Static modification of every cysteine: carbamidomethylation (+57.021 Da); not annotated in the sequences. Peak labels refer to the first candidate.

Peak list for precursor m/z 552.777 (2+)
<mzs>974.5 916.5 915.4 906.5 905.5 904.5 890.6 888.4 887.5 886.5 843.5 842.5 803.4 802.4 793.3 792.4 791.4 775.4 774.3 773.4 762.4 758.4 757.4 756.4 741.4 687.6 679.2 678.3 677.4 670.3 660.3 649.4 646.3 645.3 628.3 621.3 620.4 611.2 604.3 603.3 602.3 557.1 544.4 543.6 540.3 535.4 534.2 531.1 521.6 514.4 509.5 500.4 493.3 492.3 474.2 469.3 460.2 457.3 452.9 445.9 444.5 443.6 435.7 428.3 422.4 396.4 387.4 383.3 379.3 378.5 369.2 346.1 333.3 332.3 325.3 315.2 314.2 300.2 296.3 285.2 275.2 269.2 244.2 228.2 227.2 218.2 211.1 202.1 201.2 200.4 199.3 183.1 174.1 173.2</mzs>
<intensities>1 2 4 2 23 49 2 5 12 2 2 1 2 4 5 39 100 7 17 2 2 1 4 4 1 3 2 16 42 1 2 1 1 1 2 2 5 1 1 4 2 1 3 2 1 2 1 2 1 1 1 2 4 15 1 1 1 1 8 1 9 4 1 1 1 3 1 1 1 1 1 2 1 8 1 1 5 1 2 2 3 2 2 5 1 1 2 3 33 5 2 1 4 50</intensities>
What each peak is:
y3 +GAK	275.2
y4 +G	332.3
y5 +C	492.3
y6 +Q	620.4
y7 +G	677.4
y8 +N	791.4
y8²⁺	396.4
y9 +L	904.5
y9²⁺	452.9
b2 +SL	201.2
b9	887.5
y6-NH3	603.3
y8-NH3	774.3
b7-NH3	756.4
a2	173.2
y5 M+1	493.3
y6-NH3 M+1	604.3
y6 M+1	621.3
y7 M+1	678.3
y8-NH3 M+1	775.4
y8 M+1	792.4
b9 M+1	888.4
y9 M+1	905.5
Suggested sequence: SLLNGQCGGAK - uncertain; SLINGQCGGAK - uncertain
Leucine and isoleucine cannot be told apart here.

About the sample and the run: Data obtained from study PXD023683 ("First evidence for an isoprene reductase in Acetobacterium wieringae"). Sample conditions: organism: enrichment culture (Acetobacterium wieringae and Comamonas sp.); material: cells; medium: H2/bicarbonate minimal medium; treatment: isoprene; time: 10 days. The peptides come from proteins digested with trypsin. Recorded with HCD fragmentation (instrument: Orbitrap Fusion Lumos). Fragments were measured at unit resolution, so match them within 0.5 m/z.